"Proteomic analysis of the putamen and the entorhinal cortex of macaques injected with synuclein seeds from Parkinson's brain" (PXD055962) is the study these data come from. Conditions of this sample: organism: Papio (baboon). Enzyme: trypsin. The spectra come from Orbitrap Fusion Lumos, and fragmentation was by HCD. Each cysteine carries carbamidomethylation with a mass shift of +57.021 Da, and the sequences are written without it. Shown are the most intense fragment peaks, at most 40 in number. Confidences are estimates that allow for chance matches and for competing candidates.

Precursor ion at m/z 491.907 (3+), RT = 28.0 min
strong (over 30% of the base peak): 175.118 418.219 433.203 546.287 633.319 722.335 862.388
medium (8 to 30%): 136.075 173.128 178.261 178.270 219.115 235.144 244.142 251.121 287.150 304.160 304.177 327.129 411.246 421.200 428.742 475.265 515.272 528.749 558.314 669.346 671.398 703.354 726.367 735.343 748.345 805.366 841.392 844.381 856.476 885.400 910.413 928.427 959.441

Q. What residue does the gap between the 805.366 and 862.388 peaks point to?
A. The residue matching the gap of 57.022 is glycine (G), residue mass 57.021.

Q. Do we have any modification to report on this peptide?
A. No, nothing to report.

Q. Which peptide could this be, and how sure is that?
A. FRNPPGGDSLEER, 99%

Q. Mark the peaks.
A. 418.219 is b3+, 433.203 is y3+, 862.388 is y8+, 175.118 is y1+, 633.319 is y5+, 546.287 is y4+, 841.392 is b8+, 304.160 is y2+, 805.366 is y7+, 959.441 is y9+, 748.345 is y6+, 287.150 is b2-NH3+, 669.346 is b6+, 515.272 is b4+, 928.427 is b9+, 726.367 is b7+, 844.381 is y8-H2O+, 910.413 is b9-H2O+, 327.129 is internal PGGD, 304.177 is b2+, 421.200 is b8++, 528.749 is y10++

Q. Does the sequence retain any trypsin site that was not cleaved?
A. Uncut after R2; total 1.

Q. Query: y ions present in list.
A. y1, y2, y3, y4, y5, y6, y7, y8, y9 and y10.

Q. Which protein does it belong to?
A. Cell cycle control protein 50A (TMEM30A, A0A096NYP1, Papio anubis), residues 319 to 331.